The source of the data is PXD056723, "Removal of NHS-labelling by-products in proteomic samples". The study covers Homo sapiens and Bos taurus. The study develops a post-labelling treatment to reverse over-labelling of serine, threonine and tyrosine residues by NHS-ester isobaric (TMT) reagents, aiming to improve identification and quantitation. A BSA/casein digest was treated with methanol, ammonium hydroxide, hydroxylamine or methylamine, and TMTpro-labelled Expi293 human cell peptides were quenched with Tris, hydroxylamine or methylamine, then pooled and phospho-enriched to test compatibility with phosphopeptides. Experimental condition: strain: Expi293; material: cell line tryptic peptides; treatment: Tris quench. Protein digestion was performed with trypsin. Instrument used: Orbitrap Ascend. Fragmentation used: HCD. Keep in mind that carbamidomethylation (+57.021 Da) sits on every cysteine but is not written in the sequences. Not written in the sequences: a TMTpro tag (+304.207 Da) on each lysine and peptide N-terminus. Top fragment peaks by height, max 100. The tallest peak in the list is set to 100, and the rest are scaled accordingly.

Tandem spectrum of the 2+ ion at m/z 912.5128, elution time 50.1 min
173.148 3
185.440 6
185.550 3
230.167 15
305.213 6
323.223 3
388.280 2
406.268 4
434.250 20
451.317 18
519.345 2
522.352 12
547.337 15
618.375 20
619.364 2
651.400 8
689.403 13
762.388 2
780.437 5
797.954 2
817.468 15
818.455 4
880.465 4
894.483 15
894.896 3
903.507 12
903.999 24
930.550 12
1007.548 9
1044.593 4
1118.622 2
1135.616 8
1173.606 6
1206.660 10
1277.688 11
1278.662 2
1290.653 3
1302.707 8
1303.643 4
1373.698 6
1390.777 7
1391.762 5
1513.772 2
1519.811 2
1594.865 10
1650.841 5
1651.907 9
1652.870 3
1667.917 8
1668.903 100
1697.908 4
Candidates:
- ELAAQLNEEAK - very high
Mods: only the fixed ones; Elemental formula: C67[13C]14H136N16[15N]4O26; Theoretical neutral mass: 1823.0286 Da; Precursor mass error: -9.6 ppm; Bonds covered: 10 of 10; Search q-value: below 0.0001; Measured neutral mass: 1823.011 Da; Residues whose order the peaks leave open: none
Peak identities:
- 305.213: intact tag
- 434.250: b1
- 451.317: y1
- 519.345: a2
- 522.352: y2
- 547.337: b2
- 618.375: b3
- 651.400: y3
- 689.403: b4
- 780.437: y4
- 817.468: b5
- 894.483: y5
- 903.507: precursor-H2O++
- 903.999: precursor-NH3++
- 930.550: b6
- 1007.548: y6
- 1044.593: b7
- 1135.616: y7
- 1206.660: y8
- 1277.688: y9
- 1373.698: b10
- 1390.777: y10